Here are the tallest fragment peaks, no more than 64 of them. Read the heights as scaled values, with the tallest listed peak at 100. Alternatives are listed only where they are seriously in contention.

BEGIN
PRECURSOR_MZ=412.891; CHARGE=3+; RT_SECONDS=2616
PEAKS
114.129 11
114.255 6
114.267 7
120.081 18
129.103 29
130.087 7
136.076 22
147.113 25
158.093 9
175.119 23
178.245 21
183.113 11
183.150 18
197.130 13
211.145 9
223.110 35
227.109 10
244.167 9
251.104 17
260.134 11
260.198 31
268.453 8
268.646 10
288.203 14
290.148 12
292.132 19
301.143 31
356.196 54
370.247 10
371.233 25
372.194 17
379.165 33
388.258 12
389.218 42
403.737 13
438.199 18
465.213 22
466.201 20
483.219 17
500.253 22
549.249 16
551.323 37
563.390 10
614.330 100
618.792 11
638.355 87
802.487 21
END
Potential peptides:
- KNEQVSYQLK, 99%
PTMs: none | Molecular formula: C54H89N15O18 | Monoisotopic mass: 1235.6510 Da | Explained intensity: 36% | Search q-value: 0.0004 | Protein: Peptidase M24 domain-containing protein (CELE_W08E12.7, Q9N5B3) | Location: 260-269 | Species: Caenorhabditis elegans | Precursor neutral mass: 1235.651 Da | Stretches of unproven order: K1-E3
Fragment ions: 129.103: y1-H2O, 130.087: y1-NH3, 136.076: Imm-Y, 147.113: y1, 260.198: y2, 370.247: y3-H2O, 371.233: y3-NH3, 372.194: b3, 379.165: internal-SYQ, 388.258: y3, 483.219: b4-NH3, 500.253: b4, 551.323: y4, 638.355: y5

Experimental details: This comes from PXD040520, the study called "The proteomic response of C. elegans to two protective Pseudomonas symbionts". Source species: Caenorhabditis elegans. Conditions of this sample: material: whole body; genotype: wild type; treatment: Pseudomonas lurida MYb11; time: 12 h post L4 (young adult); medium: peptone-free medium plates. Proteins were proteolysed with trypsin. The fragmentation method was HCD, and the measurements were made on Orbitrap Fusion Lumos.